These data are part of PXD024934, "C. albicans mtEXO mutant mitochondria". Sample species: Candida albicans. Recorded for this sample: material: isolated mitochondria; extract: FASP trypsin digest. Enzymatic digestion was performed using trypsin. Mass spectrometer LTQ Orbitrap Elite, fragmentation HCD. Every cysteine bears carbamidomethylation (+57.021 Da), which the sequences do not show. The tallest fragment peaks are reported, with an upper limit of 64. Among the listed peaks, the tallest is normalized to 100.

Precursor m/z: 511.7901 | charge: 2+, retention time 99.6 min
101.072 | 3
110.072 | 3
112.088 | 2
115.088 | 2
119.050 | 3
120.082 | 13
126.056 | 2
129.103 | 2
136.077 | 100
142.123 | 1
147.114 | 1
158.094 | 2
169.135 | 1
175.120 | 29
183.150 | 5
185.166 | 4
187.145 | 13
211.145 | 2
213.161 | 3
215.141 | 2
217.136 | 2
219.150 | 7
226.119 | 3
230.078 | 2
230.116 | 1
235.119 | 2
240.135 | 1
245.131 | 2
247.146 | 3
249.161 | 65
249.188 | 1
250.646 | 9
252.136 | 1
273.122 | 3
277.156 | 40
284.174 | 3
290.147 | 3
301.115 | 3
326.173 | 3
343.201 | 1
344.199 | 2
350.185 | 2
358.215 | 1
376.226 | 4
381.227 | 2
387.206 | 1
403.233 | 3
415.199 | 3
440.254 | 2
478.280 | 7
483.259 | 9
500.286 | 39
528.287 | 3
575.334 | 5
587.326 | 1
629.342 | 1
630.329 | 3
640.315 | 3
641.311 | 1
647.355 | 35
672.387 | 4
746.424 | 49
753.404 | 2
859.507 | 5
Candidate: YLVFPIDR
Est. probability: 99%
Modified residues: none; Calculated mass: 1021.5597 Da; Mass error: +5.8 ppm; Share of listed intensity explained: 83%; Bond coverage: 7 of 7; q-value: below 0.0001; Protein match: Glycerol-3-phosphate dehydrogenase (GUT2, A0A1D8PMP1); Location: 385-392; Measured neutral mass: 1021.566 Da; Order not shown by the fragments: none
Fragment annotation: Imm-Y 136.077, a2 249.161, y6 746.424, b2 277.156, y4 500.286, y5 647.355, y1 175.120, Imm-F 120.082, y4-NH3 483.259, y4^2+ 250.646, internal VF-CO 219.150, y7 859.507, internal PI-CO 183.150, b3 376.226, internal LV-CO 185.166, internal LV 213.161, internal VF 247.146, y2-NH3 273.122, y3 403.233, y5-NH3 630.329, y2 290.147, internal PID 326.173, internal FP 245.131, internal PI 211.145, Imm-R-NH3 112.088, internal FP-CO 217.136, y1-NH3 158.094, internal VFP 344.199, y5-H2O 629.342, b3-H2O 358.215